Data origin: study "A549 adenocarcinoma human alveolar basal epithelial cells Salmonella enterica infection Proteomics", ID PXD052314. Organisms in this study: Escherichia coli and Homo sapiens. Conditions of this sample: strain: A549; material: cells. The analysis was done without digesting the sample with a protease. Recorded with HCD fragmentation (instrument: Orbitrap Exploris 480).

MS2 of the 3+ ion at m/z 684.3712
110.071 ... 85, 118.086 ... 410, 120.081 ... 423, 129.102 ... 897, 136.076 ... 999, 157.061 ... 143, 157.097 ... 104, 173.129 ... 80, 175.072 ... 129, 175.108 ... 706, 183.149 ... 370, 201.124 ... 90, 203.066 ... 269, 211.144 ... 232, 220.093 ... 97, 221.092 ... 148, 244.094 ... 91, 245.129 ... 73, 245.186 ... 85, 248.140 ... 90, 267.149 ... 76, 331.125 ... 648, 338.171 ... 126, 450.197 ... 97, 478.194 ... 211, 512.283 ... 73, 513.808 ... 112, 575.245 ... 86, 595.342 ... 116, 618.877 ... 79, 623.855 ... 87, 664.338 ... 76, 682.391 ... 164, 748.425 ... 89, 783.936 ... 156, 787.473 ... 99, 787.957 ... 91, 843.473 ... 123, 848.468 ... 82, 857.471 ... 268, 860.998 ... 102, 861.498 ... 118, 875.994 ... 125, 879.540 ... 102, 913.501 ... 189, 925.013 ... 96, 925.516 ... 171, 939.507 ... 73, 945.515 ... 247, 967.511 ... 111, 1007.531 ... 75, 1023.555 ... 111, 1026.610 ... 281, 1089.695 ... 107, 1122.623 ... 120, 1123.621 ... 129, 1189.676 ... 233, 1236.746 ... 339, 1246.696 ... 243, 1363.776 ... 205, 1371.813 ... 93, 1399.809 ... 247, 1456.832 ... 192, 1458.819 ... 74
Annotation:
| m/z | ion |
|---|---|
| 118.09 | y1+ |
| 175.11 | y2+ |
| 338.17 | y3+ |
| 1363.78 | y12+ |
| 682.39 | y12++ |
| 861.00 | y15++ |
| 203.07 | b2+ |
| 331.13 | b3+ |
| 478.19 | b4+ |
| 575.25 | b5+ |
| 748.43 | b13++ |
| 783.94 | b14++ |
| 857.47 | b15++ |
| 967.51 | b17++ |
| 157.10 | y2-H2O+ |
| 1007.53 | y9-H2O+ |
| 848.47 | b15-H2O++ |
| 175.07 | a2+ |
| 450.20 | a4+ |
| 183.15 | int PL-CO |
| 211.14 | int PL |
| 221.09 | int YG |
| 244.09 | int DQ |
| 245.13 | int FP |
| 120.08 | immonium F |
| 136.08 | immonium Y |
| 861.50 | y15++ isotope |
Likeliest peptide: SDQFPLPLKERLAAFYGV (confident, 99%)
Precursor error: +1.5 ppm | Matched intensity: 53% | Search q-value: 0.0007 | From protein: Transportin-1 (TNPO1, Q92973) | Residues: 881-898